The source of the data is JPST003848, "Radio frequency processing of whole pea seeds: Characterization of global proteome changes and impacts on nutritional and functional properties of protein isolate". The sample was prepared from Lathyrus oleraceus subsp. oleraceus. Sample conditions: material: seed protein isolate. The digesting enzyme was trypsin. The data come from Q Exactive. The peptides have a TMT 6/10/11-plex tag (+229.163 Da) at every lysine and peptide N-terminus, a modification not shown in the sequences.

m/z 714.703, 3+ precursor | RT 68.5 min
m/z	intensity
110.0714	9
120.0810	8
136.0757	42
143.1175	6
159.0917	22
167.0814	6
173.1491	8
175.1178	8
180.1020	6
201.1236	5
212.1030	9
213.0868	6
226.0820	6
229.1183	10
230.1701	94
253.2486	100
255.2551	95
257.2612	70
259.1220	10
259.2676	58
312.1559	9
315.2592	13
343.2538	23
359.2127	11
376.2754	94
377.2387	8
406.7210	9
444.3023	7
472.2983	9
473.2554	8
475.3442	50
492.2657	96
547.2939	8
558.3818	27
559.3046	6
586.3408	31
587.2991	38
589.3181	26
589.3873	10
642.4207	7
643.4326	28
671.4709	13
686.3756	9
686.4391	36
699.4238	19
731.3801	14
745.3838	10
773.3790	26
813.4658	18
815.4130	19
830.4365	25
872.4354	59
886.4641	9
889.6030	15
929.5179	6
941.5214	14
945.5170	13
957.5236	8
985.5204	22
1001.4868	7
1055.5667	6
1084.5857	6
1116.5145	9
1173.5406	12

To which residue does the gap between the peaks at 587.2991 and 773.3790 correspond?
The observed gap, 186.0799, agrees with the residue mass of tryptophan (W), 186.0793.

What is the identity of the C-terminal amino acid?
Lysine [K].

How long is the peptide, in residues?
14 amino acid residues.

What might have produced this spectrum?
ENNWLDDGAYLM[+15.9949]VK, almost certain

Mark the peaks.
y1	376.28
tag ion	230.17
y2	475.34
immonium Y	136.08
b3	587.30
y3-CH4SO	558.38
b4	773.38
immonium W	159.09
b8	1173.54
b1	359.21
a4	745.38
b7	1116.51
b5	886.46
b2	473.26
b6	1001.49
a3	559.30
Probably mixed in: FDPPEGIVIDGSPNVK, 3+, precursor 714.74. Ions: b2 492.27, b3 589.32, y3 589.39, b4 686.38, y4 686.44, b5 815.41, b6 872.44, y7 945.52, b7 985.52, b8 1084.59